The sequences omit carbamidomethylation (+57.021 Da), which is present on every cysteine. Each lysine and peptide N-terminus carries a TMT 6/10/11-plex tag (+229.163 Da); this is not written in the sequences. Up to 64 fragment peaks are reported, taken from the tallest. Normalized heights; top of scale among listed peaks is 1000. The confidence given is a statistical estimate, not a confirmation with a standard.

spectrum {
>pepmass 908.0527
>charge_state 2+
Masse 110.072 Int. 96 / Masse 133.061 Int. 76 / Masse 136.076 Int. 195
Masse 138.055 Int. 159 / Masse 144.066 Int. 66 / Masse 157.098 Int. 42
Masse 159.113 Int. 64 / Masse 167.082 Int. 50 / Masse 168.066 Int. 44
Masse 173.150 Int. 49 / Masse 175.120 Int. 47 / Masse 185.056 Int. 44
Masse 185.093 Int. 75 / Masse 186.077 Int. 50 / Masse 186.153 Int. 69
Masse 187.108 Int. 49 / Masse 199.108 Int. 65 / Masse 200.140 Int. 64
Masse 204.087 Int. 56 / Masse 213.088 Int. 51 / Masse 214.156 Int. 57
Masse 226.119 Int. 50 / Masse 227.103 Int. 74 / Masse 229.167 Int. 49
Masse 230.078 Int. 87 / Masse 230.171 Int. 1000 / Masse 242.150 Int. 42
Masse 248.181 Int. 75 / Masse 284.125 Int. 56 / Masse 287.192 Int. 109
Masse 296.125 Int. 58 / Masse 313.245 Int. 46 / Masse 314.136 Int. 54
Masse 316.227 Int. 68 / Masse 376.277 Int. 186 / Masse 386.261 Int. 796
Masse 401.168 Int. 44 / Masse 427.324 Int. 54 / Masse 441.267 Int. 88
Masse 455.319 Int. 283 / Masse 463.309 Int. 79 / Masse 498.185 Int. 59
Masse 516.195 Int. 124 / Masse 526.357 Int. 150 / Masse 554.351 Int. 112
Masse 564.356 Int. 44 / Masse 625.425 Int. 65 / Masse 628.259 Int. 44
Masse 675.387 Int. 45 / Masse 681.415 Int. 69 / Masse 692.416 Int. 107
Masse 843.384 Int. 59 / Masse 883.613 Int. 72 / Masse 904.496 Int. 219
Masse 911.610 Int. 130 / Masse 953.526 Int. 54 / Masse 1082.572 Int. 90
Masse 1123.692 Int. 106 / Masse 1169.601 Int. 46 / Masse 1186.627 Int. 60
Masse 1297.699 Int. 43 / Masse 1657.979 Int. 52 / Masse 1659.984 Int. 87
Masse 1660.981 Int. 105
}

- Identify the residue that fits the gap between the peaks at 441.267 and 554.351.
  For a gap of 113.084, the match is leucine or isoleucine (L/I), with residue mass 113.084.

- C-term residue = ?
  Lysine (K).

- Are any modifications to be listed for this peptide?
  Yes. To report: deamidation on N7.

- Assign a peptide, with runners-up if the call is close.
  GPGIKPN(deam)QTSK (0.99)

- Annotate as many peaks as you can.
  y1: 376.277
y2: 463.309
y3: 564.356
y4: 692.416
y6: 904.496
b1: 287.192
b3: 441.267
b4: 554.351
b5: 911.610
b7: 1123.692
y4-NH3: 675.387
a4: 526.357
a5: 883.613
whole tag: 230.171

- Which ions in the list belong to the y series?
  y1, y2, y3, y4 and y6.

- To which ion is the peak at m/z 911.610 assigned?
  The ion at m/z 911.610 is b5, corresponding to the first 5 residues (GPGIK), charge 1+.